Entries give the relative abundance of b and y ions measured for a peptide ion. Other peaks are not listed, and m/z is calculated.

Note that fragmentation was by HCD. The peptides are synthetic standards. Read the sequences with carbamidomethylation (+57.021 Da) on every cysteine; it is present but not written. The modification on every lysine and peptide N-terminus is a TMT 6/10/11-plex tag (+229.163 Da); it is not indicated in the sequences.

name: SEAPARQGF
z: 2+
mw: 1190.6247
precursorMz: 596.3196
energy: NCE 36
x: [166.086, 223.108, 317.202, 351.166, 421.240, 446.245, 485.269, 507.267, 513.780, 517.282, 578.305, 614.335, 675.357, 685.372, 746.394, 841.473, 875.437]
abundance: [160, 110, 140, 50, 500, 490, 80, 60, 110, 999, 30, 90, 310, 370, 480, 30, 150]
annotation: ["y1", "y2", "b1", "y3", "b6^2", "b2", "b7^2", "y4", "b8^2", "b3", "y5", "b4", "y6", "b5", "y7", "b6", "y8"]

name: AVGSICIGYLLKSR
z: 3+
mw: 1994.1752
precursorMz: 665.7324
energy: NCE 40
x: [175.119, 262.151, 301.207, 310.208, 366.750, 400.276, 423.292, 457.297, 504.824, 533.335, 544.329, 589.877, 619.409, 657.413, 669.892, 726.434, 732.493, 769.950, 798.461, 817.444, 845.577, 847.995, 867.523, 911.039, 930.528, 987.549, 1008.640, 1065.662, 1150.613, 1178.746, 1263.697, 1338.776, 1376.781, 1451.861, 1538.893, 1595.914, 1694.982]
abundance: [370, 140, 719, 30, 70, 340, 90, 270, 80, 120, 999, 100, 150, 759, 140, 310, 240, 80, 290, 599, 230, 250, 40, 130, 110, 350, 160, 719, 120, 210, 60, 330, 20, 70, 100, 110, 10]
annotation: ["y1", "y2", "b1", "y3^2", "y4^2", "b2", "y5^2", "b3", "y6^2", "y7^2", "b4", "y8^2", "y3", "b5", "y9^2", "y10^2", "y4", "y11^2", "y12^2", "b6", "y5", "y13^2", "b12^2", "b13^2", "b7", "b8", "y6", "y7", "b9", "y8", "b10", "y9", "b11", "y10", "y11", "y12", "y13"]

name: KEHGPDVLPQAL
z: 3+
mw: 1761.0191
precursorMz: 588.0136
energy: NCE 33
x: [132.102, 203.139, 427.268, 428.250, 455.779, 561.819, 611.353, 667.895, 716.422, 780.451, 815.969]
abundance: [40, 70, 20, 100, 10, 270, 410, 999, 10, 140, 20]
annotation: ["y1", "y2", "b3^2", "y4", "b4^2", "b6^2", "b7^2", "b8^2", "b9^2", "b10^2", "b11^2"]

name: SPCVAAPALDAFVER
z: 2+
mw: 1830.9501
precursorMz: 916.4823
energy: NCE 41
x: [175.119, 304.162, 317.202, 403.230, 550.298, 574.286, 621.336, 673.354, 736.362, 744.391, 815.428, 849.446, 912.481, 920.484, 983.518, 1017.536, 1088.573, 1159.611, 1211.629, 1258.679, 1282.666, 1418.710, 1515.762]
abundance: [509, 80, 549, 60, 70, 260, 999, 260, 70, 360, 380, 30, 10, 30, 50, 280, 120, 160, 40, 80, 20, 40, 160]
annotation: ["y1", "y2", "b1", "y3", "y4", "b3", "y5", "b4", "y6", "b5", "b6", "y7", "b7", "y8", "b8", "y9", "y10", "y11", "b10", "y12", "b11", "y13", "y14"]

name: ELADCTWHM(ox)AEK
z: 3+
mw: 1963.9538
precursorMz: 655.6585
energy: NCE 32
x: [359.213, 362.199, 376.276, 430.729, 472.297, 505.318, 523.768, 543.334, 576.355, 621.792, 654.307, 658.361, 695.310, 711.821, 723.391, 730.829, 747.339, 795.350, 803.881, 818.392, 860.450, 919.439, 1105.519, 1242.578]
abundance: [104, 39, 298, 584, 78, 311, 65, 91, 999, 623, 143, 519, 234, 13, 493, 78, 13, 39, 39, 234, 182, 779, 661, 13]
annotation: ["b1", "y4^2", "y1", "y5^2", "b2", "y2", "y6^2", "b3", "y3", "b8^2", "y8^2", "b4", "b9^2", "y9^2", "y4", "b10^2", "y10^2", "b11^2", "y11^2", "b5", "y5", "b6", "b7", "b8"]

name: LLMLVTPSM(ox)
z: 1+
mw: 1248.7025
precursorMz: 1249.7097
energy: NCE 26
x: [343.254, 350.138, 451.186, 456.338, 587.379, 700.463, 799.531, 900.579, 1084.664]
abundance: [20, 40, 40, 40, 120, 270, 599, 999, 50]
annotation: ["b1", "y3", "y4", "b2", "b3", "b4", "b5", "b6", "b8"]

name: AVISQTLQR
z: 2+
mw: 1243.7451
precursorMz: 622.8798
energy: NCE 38
x: [175.119, 301.207, 303.178, 400.276, 416.262, 513.360, 517.309, 600.392, 645.368, 728.450, 732.400, 829.498, 845.484, 942.582, 944.552]
abundance: [999, 889, 110, 799, 80, 569, 100, 280, 70, 370, 410, 539, 410, 190, 460]
annotation: ["y1", "b1", "y2", "b2", "y3", "b3", "y4", "b4", "y5", "b5", "y6", "b6", "y7", "b7", "y8"]

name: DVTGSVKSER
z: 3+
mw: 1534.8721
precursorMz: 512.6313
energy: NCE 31
x: [175.119, 304.162, 345.197, 374.729, 391.194, 424.264, 444.266, 496.290, 545.313, 546.814, 573.350, 596.348, 602.335, 616.866, 681.387, 788.435, 991.573, 1092.621]
abundance: [360, 20, 140, 20, 20, 10, 50, 60, 50, 150, 360, 420, 100, 190, 999, 30, 20, 30]
annotation: ["y1", "y2", "b1", "y4^2", "y3", "y5^2", "b2", "y7^2", "b3", "y8^2", "b7^2", "y9^2", "b4", "b8^2", "b9^2", "b6", "y7", "y8"]

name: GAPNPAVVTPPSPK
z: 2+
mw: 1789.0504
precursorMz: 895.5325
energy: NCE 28
x: [287.192, 358.229, 376.276, 455.282, 473.328, 560.361, 569.324, 611.374, 657.413, 666.377, 716.922, 737.414, 752.440, 754.466, 836.483, 855.514, 935.551, 954.582, 1036.599, 1053.651, 1221.740, 1317.736, 1432.836]
abundance: [50, 400, 30, 20, 430, 70, 260, 20, 100, 20, 40, 140, 20, 999, 230, 290, 240, 130, 350, 40, 50, 40, 30]
annotation: ["b1", "b2", "y1", "b3", "y2", "y3", "b4", "y10^2", "y4", "b5", "y12^2", "b6", "y13^2", "y5", "b7", "y6", "b8", "y7", "b9", "y8", "y10", "b12", "y12"]